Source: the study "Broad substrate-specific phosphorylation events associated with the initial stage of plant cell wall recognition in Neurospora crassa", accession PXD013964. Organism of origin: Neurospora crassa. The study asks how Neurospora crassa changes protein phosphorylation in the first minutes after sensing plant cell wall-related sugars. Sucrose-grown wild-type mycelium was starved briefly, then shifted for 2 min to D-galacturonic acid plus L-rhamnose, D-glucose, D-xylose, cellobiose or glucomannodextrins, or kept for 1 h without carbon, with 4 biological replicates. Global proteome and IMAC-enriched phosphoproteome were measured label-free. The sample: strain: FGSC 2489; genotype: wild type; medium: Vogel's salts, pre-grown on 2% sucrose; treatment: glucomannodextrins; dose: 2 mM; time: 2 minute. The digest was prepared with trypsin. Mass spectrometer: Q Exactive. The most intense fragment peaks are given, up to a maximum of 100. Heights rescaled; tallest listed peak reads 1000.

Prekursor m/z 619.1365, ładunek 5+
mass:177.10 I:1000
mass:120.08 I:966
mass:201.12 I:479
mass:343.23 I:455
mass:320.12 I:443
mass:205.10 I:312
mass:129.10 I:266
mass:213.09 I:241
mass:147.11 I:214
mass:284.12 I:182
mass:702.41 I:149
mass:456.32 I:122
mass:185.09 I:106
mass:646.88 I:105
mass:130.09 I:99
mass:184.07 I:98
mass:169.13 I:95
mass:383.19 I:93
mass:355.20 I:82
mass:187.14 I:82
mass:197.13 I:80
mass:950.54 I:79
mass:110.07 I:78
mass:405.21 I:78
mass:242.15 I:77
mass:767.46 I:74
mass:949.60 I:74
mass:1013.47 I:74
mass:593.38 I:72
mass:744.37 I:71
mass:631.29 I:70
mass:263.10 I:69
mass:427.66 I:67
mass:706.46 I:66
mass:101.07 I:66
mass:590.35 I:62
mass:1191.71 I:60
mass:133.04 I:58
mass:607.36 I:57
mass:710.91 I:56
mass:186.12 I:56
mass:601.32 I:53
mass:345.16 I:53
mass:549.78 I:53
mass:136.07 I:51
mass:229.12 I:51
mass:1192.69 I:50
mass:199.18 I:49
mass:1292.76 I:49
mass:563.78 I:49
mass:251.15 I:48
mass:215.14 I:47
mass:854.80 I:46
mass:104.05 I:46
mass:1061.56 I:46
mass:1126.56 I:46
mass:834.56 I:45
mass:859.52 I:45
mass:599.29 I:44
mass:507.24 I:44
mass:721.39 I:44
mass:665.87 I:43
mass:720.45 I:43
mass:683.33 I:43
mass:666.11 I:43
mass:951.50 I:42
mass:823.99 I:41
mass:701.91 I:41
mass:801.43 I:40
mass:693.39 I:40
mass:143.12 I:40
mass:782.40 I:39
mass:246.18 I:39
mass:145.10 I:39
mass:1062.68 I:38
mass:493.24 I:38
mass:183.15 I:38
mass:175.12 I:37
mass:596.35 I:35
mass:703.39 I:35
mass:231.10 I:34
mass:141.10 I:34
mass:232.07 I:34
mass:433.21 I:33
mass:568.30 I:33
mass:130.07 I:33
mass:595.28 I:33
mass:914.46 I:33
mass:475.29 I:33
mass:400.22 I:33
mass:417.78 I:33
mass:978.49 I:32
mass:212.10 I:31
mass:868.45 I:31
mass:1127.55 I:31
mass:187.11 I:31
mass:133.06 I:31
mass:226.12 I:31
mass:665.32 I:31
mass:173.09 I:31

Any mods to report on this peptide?
Yes, the peptide has carbamidomethylation on C13.

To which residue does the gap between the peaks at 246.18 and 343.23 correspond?
The residue matching the gap of 97.05 is proline (P), residue mass 97.05.

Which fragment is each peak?
147.11 -> y1+ +K, 246.18 -> y2+ +V, 343.23 -> y3+ +P, 456.32 -> y4+ +L, 593.38 -> y5+ +H, 706.46 -> y6+ +L, 834.56 -> y7+ +K, 417.78 -> y7++, 949.60 -> y8+ +D, 475.29 -> y8++, 1062.68 -> y9+ +I, 1191.71 -> y10+ +E, 596.35 -> y10++, 1292.76 -> y11+ +T, 646.88 -> y11++, 710.91 -> y12++ +Q, 767.46 -> y13++ +L, 823.99 -> y14++ +L, 859.52 -> y15++ +A, 854.80 -> y23+++, 205.10 -> b2+ +GF, 320.12 -> b3+ +D, 433.21 -> b4+ +I, 129.10 -> y1-H2O+, 130.09 -> y1-NH3+, 701.91 -> y12-H2O++, 702.41 -> y12-NH3++, 599.29 -> b12-NH3++, 177.10 -> a2+, 405.21 -> a4+, 169.13 -> PV-CO internal, 185.09 -> PD-CO internal, 186.12 -> GK internal, 197.13 -> PV internal, 201.12 -> DI-CO internal, 213.09 -> PD internal, 229.12 -> DI internal, 231.10 -> TE internal, 232.07 -> C[Carbamidomethyl]A internal, 242.15 -> LQ internal, 251.15 -> LH internal, 263.10 -> FD internal, 284.12 -> PDA internal, 345.16 -> C[Carbamidomethyl]AL internal, 383.19 -> PDAV internal, 400.22 -> VGKD internal, 568.30 -> PDAVGK internal, 101.07 -> Q immonium, 110.07 -> H immonium, 120.08 -> F immonium, 133.04 -> C(cam) immonium

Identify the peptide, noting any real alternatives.
GFDIPDAVGKDVC[Carbamidomethyl]ALLQTEIDKLHLPVK (prob. 99%)

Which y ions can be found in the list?
y1, y2, y3, y4, y5, y6, y7, y8, y9, y10, y11, y12, y13, y14, y15 and y23.